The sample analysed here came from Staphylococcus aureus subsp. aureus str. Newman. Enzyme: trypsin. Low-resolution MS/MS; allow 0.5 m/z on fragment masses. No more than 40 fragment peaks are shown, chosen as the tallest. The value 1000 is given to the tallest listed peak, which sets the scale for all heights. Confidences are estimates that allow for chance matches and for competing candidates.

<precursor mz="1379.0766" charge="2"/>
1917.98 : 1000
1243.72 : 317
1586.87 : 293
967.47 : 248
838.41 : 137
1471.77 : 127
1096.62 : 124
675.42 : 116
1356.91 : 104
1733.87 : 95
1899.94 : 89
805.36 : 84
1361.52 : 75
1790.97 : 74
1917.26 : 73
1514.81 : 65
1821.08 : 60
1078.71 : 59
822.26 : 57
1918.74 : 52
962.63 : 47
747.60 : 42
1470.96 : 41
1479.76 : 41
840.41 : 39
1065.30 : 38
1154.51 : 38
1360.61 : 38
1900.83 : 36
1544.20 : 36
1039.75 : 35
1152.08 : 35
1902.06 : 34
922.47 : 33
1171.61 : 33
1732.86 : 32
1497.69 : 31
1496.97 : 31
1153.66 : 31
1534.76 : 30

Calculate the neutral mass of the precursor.
2756.139 Da = 2 × (m/z − 1.00728).

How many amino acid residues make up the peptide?
Peptide length = 23 residues.

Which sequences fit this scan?
GMFNETC[+57.0215]PSFDDIFEEYYAAGQR[+10.0083] - 0.99

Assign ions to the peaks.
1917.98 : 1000 y16
1243.72 : 317 y10
1586.87 : 293 y13
967.47 : 248 y8
838.41 : 137 y7
1471.77 : 127 y12
1096.62 : 124 y9
675.42 : 116 y6
1356.91 : 104 y11
1733.87 : 95 y14
1899.94 : 89 y16-H2O
805.36 : 84 unassigned
1361.52 : 75 unassigned
1790.97 : 74 b15
1917.26 : 73 unassigned
1514.81 : 65 b13
1821.08 : 60 unassigned
1078.71 : 59 y9-H2O
822.26 : 57 b7-H2O
1918.74 : 52 unassigned
962.63 : 47 unassigned
747.60 : 42 unassigned
1470.96 : 41 unassigned
1479.76 : 41 unassigned
840.41 : 39 b7
1065.30 : 38 unassigned
1154.51 : 38 b10-NH3
1360.61 : 38 unassigned
1900.83 : 36 y16-H2O isotope
1544.20 : 36 unassigned
1039.75 : 35 y17^2
1152.08 : 35 unassigned
1902.06 : 34 unassigned
922.47 : 33 unassigned
1171.61 : 33 b10
1732.86 : 32 unassigned
1497.69 : 31 b13-NH3
1496.97 : 31 unassigned
1153.66 : 31 b10-H2O
1534.76 : 30 unassigned

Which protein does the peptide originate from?
Adenylosuccinate synthetase (purA, P65884), residues 173 to 195.

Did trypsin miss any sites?
Count: 0.

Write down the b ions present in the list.
b7, b10, b13 and b15.